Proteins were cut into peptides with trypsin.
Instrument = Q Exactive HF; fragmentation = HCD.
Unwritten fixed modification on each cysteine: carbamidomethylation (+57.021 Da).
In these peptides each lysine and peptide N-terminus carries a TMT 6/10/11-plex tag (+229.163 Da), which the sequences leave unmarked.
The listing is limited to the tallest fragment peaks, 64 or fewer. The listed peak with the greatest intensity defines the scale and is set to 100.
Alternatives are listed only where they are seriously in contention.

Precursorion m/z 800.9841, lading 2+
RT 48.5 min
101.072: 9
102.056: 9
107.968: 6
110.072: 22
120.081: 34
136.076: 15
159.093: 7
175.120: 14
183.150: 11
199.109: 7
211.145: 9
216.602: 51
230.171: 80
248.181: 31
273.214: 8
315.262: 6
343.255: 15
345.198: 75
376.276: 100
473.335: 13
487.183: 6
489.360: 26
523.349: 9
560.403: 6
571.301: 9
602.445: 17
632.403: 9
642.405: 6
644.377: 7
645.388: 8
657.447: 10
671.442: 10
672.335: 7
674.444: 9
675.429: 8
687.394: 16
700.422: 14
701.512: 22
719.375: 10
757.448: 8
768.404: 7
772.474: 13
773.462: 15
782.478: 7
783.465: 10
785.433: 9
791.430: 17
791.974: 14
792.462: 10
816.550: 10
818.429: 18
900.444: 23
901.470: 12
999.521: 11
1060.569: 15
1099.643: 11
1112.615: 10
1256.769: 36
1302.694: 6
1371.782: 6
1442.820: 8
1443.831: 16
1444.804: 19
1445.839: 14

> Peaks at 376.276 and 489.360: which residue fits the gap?
The peaks are 113.084 apart, matching leucine or isoleucine (L/I) with residue mass 113.084.

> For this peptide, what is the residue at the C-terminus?
Lysine [K].

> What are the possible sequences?
1. DPETLDVLLK (99%)

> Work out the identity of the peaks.
y1: 376.276
cleaved tag: 230.171
b1: 345.198
y9: 1256.769
y2: 489.360
b6: 900.444
y4: 701.512
y3: 602.445
p-H2O 2+: 791.974
b7: 999.521
b8: 1112.615
p-NH3 2+: 792.462
imm. E: 102.056
b5: 785.433
b4: 672.335

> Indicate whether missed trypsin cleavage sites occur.
None.